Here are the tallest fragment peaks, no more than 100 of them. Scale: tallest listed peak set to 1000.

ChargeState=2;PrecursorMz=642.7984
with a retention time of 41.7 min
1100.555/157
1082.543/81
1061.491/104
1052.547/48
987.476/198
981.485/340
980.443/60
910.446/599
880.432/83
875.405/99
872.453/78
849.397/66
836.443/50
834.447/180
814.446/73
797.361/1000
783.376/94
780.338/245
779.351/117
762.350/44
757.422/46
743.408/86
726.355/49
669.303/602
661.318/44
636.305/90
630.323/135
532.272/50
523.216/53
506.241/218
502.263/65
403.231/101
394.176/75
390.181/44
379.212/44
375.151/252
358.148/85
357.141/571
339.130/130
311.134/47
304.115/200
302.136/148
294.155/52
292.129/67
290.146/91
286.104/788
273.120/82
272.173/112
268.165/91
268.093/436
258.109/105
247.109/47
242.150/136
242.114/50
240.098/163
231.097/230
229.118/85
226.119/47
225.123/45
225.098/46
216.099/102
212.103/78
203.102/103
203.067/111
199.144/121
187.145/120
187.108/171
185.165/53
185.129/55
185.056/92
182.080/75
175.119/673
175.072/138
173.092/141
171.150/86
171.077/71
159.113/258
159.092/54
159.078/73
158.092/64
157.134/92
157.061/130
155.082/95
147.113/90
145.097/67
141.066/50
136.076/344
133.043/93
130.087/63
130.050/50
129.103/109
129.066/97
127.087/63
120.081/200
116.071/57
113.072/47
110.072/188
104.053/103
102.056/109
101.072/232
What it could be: {"DSTAIQYCIDR": "99%"}
Theoretical neutral mass: 1283.5816 Da
Backbone bonds with an ion: 9 of 10
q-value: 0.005
Neutral mass: 1283.582 Da
Residues whose order the peaks leave open: D1-S2
Marked peaks: y6 797.361 | b3-H2O 286.104 | y1 175.119 | y5 669.303 | y7 910.446 | b4-H2O 357.141 | immonium Y 136.076 | y8 981.485 | b4 375.151 | y6-NH3 780.338 | immonium Q 101.072 | y4 506.241 | b3 304.115 | int TA 173.092 | a2 175.072 | int IQ 242.150 | b2 203.067 | y3 403.231 | int TA-H2O 155.082 | int AI-CO 157.134 | b2-H2O 185.056 | y2 290.146 | int ID 229.118 | y2-NH3 273.120 | int TA-CO 145.097 | int QY 292.129 | y1-NH3 158.092 | int AI 185.129 | y6-H2O 2+ 390.181

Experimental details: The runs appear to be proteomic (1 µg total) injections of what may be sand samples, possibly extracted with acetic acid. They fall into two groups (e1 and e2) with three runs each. Cleavage enzyme: trypsin. Fragmentation method: HCD.